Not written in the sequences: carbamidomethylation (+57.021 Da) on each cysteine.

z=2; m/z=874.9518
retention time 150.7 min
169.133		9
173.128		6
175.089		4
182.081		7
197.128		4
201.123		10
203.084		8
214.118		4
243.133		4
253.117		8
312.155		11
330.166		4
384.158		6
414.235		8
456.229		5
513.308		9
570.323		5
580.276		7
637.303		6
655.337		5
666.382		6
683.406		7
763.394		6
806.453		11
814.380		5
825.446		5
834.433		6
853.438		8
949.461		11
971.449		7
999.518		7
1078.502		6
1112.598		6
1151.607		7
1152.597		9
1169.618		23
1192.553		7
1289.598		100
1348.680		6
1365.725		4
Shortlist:
#1 TVVNVGIGGSDLGPVMAY, 99%
Modified residues: none
Chemical formula: C77H125N19O25S
Error: +4.3 ppm
Explained intensity: 37%
Bond coverage: 11 of 17
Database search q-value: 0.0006
Measured neutral mass: 1747.889 Da
Explained peaks: 173.128 = a2 | 182.081 = y1 | 201.123 = b2 | 253.117 = y2 | 384.158 = y3 | 414.235 = b4 | 513.308 = b5 | 570.323 = b6 | 580.276 = y5 | 637.303 = y6 | 666.382 = b7-NH3 | 683.406 = b7 | 999.518 = b11 | 1112.598 = b12 | 1151.607 = b13-H2O | 1152.597 = b13-NH3 | 1169.618 = b13 | 1365.725 = b15

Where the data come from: The sample under study is from Schaalia odontolytica. Experimental condition: material: cell wall; medium: brain heart infusion (BHI) broth; time: 24 h growth; extract: mutanolysin-released cell wall proteins. Protein digestion was performed with trypsin. MS used: Orbitrap Fusion.